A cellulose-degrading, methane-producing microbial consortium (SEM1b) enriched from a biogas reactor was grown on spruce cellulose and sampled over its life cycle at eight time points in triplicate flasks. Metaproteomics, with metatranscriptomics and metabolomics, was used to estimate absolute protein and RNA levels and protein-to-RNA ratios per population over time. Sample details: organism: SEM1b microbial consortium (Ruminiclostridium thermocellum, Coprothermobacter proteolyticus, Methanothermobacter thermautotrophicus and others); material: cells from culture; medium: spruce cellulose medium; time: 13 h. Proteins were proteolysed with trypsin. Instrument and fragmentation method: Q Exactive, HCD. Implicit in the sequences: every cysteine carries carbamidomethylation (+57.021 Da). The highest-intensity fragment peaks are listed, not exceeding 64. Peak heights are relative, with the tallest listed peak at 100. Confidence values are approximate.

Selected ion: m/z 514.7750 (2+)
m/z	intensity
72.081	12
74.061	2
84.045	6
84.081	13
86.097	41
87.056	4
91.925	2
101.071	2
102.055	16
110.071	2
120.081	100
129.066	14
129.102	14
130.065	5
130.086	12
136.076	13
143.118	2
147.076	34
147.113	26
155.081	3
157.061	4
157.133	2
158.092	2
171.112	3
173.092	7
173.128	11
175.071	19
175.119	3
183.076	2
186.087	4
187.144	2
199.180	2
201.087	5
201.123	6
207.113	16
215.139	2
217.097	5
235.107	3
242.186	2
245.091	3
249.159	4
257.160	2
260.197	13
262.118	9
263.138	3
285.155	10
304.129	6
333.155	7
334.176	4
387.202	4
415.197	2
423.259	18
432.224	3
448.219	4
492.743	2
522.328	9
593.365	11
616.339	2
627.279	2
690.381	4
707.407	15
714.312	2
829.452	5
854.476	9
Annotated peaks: 72.081 (immonium V); 84.081 (immonium K-NH3); 86.097 (immonium L/I); 87.056 (immonium N); 120.081 (immonium F); 129.102 (y1-H2O); 130.086 (y1-NH3); 136.076 (immonium Y); 143.118 (internal-AV-CO); 147.076 (a2); 147.113 (y1); 157.061 (b2-H2O); 158.092 (internal-NA-CO); 171.112 (internal-AV); 175.071 (b2); 186.087 (internal-NA); 207.113 (internal-SF-CO); 217.097 (internal-SF-H2O); 235.107 (internal-SF); 242.186 (y2-H2O); 260.197 (y2); 262.118 (internal-FN); 263.138 (internal-VY); 285.155 (internal-NAV); 304.129 (b3-H2O); 333.155 (internal-FNA); 334.176 (internal-AVY); 423.259 (y3); 432.224 (internal-FNAV); 448.219 (internal-NAVY); 522.328 (y4); 593.365 (y5); 690.381 (y6-NH3); 707.407 (y6); 854.476 (y7)
Rank 1: SSFNAVYLK
Reliability: secure, 99%
Modifications: none
Formula: C48H73N11O14
Explained intensity: 79%
Cleavages seen: 7 of 8
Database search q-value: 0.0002
Neutral mass: 1027.535 Da
Residues whose order the peaks leave open: none